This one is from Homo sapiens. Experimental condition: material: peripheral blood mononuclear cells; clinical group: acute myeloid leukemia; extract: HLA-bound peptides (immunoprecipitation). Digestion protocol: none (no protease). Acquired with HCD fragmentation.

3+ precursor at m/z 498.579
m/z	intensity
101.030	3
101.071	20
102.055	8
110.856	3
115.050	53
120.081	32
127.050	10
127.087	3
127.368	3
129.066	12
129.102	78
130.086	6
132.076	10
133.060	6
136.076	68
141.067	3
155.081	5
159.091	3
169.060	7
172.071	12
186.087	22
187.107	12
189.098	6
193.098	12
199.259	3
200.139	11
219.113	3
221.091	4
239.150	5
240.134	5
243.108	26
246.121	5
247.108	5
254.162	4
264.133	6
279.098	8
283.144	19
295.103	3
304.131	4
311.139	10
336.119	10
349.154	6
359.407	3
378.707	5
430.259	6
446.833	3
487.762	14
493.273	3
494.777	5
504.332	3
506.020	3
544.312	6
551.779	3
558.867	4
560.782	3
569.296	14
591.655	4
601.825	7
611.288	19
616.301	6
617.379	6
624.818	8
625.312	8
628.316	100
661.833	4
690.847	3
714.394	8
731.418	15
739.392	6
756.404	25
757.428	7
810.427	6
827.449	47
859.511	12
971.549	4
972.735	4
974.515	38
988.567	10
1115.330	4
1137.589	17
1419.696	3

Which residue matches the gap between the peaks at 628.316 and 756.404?
The difference is 128.088, which corresponds to lysine (K), residue mass 128.095.

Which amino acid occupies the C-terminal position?
Glycine, symbol G.

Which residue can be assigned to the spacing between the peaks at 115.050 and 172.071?
A gap of 57.021 fits glycine (G), residue mass 57.021.

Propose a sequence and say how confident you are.
GGGGQYFAKPRNQGG
Conf.: very high
Not ruled out: none in contention

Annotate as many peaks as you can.
| m/z | ion |
|---|---|
| 133.060 | y2+ |
| 628.316 | y6+ |
| 756.404 | y7+ |
| 378.707 | y7++ |
| 827.449 | y8+ |
| 974.515 | y9+ |
| 487.762 | y9++ |
| 1137.589 | y10+ |
| 569.296 | y10++ |
| 661.833 | y12++ |
| 115.050 | b2+ |
| 172.071 | b3+ |
| 243.108 | y3-H2O+ |
| 611.288 | y6-NH3+ |
| 739.392 | y7-NH3+ |
| 810.427 | y8-NH3+ |
| 560.782 | y10-NH3++ |
| 624.818 | y11-NH3++ |
| 551.779 | b11-NH3++ |
| 186.087 | GQ internal |
| 200.139 | AK internal |
| 219.113 | FA internal |
| 254.162 | PR internal |
| 283.144 | YF-CO internal |
| 311.139 | YF internal |
| 101.071 | Q immonium |
| 120.081 | F immonium |
| 136.076 | Y immonium |

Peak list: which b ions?
b2 and b3.

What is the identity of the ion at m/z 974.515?
Peak at m/z 974.515, assigned y9+: the last 9 residues (FAKPRNQGG), charge 1+.

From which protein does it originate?
Heterogeneous nuclear ribonucleoprotein A1 (HNRNPA1, P09651), residues 342 to 356; number of other genes with the same peptide: 1.

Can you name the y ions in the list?
y2, y6, y7, y8, y9, y10 and y12.